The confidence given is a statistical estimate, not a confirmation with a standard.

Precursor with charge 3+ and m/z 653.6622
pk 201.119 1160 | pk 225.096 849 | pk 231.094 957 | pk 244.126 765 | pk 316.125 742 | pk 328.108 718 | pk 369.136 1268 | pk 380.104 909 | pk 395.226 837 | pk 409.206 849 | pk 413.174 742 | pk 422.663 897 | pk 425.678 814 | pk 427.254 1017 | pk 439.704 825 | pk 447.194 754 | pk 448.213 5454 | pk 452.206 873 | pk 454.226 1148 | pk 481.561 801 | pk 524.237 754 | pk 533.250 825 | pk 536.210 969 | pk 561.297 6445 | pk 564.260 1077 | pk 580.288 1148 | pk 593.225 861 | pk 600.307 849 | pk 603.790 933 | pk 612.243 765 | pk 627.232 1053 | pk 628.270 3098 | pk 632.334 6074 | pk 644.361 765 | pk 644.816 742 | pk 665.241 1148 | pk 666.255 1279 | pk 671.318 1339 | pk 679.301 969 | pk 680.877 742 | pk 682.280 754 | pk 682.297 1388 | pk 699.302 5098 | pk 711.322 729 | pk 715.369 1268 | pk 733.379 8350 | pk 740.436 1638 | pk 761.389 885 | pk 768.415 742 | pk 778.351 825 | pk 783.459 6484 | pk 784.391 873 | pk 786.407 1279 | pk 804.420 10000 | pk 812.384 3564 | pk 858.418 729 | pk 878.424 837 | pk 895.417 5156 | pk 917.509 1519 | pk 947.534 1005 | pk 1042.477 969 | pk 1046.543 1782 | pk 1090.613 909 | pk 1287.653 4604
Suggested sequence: NQAQGEAITELATALESGR (very high)
Mods: none; Molecular formula: C80H135N25O32; Calculated mass: 1957.9705 Da; Precursor mass error: -2.9 ppm; Share of listed intensity explained: 54%; Backbone bonds with an ion: 10 of 18; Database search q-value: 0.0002; Precursor neutral mass: 1957.965 Da; Order taken from the database: N1-E6, E16-R19
What each peak is:
225.096 → b2-H2O
448.213 → y4
561.297 → y5
628.270 → b6
632.334 → y6
682.280 → b7-NH3
699.302 → b7
715.369 → y7-H2O
733.379 → y7
784.391 → a8
786.407 → y8-H2O
804.420 → y8
812.384 → b8
895.417 → b9-H2O
917.509 → y9
1042.477 → b10
1046.543 → y10

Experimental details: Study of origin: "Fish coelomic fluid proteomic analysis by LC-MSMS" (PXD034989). Digestion was done with trypsin. Instrument for these spectra: timsTOF Pro.